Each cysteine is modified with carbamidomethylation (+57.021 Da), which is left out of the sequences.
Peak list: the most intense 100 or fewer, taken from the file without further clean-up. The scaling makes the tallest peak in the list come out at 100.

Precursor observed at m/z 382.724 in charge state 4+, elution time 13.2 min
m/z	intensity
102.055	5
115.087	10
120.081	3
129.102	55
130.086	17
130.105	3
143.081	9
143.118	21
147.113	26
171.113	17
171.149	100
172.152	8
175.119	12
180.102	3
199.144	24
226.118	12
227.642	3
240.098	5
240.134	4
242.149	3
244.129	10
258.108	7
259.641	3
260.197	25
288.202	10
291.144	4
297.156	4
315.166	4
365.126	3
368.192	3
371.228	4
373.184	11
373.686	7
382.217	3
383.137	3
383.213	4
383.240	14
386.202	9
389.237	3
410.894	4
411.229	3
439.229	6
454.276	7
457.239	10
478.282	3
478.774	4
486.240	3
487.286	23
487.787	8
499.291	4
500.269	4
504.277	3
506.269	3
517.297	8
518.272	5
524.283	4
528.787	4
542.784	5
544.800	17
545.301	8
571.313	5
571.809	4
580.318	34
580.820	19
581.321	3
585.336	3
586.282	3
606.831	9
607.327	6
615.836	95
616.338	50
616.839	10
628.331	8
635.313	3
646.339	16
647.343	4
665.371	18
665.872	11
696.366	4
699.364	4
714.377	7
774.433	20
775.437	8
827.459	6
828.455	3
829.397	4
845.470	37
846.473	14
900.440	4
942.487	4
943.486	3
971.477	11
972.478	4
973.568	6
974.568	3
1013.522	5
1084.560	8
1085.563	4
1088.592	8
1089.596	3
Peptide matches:
- VVVAADKAKEQELK: confident, 99%
Modified residues: none | Explained intensity: 79% | Bond coverage: 12 of 13 | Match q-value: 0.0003 | Protein: Titin (TTN, Q8WZ42) | Position in protein: 479-492 | Species: Homo sapiens | Observed mass: 1526.867 Da
Fragment matches:
y(1): 147.113
y(2): 260.197
y(3): 389.237
y(4): 517.297
y(5): 646.339
y(6): 774.433
y(7): 845.470
y(8): 973.568
y(8) 2+: 487.286
y(9): 1088.592
y(9) 2+: 544.800
y(10) 2+: 580.318
y(11) 2+: 615.836
y(11) 3+: 410.894
y(12) 2+: 665.371
b(2): 199.144
y(1)-H2O: 129.102
y(1)-NH3: 130.086
y(3)-H2O: 371.228
y(4)-H2O: 499.291
y(4)-NH3: 500.269
y(5)-H2O: 628.331
y(7)-H2O: 827.459
y(8)-H2O 2+: 478.282
y(8)-NH3 2+: 478.774
y(10)-H2O 2+: 571.313
y(11)-H2O 2+: 606.831
a(2): 171.149
internal-AA-CO: 115.087
internal-AA: 143.081
internal-VA-CO: 143.118
internal-VA: 171.113
internal-EQ-H2O: 240.098
internal-VAA: 242.149
internal-DK: 244.129
internal-EQ: 258.108
internal-ADK: 315.166
internal-KEQ-H2O: 368.192
internal-KEQ: 386.202
internal-AKEQ: 457.239
imm(E): 102.055
y(1)-H2O iso1: 130.105
a(2) iso1: 172.152
y(11) 3+ iso1: 411.229
y(8) 2+ iso1: 487.787
y(9) 2+ iso1: 545.301
y(10) 2+ iso1: 580.820
y(10) 2+ iso2: 581.321
y(11)-H2O 2+ iso1: 607.327
y(11) 2+ iso1: 616.338
y(11) 2+ iso2: 616.839
y(5) iso1: 647.343
y(12) 2+ iso1: 665.872
y(6) iso1: 775.437
y(7) iso1: 846.473
y(8) iso1: 974.568
y(9) iso1: 1089.596

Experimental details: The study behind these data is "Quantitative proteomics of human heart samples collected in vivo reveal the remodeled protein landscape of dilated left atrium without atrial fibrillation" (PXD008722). Derived from Homo sapiens. Conditions of this sample: material: right atrium biopsy; clinical group: mitral valve regurgitation; fraction: 8. Proteins were subjected to digestion with trypsin. Peptides were fragmented with HCD and the spectra were recorded on Q Exactive.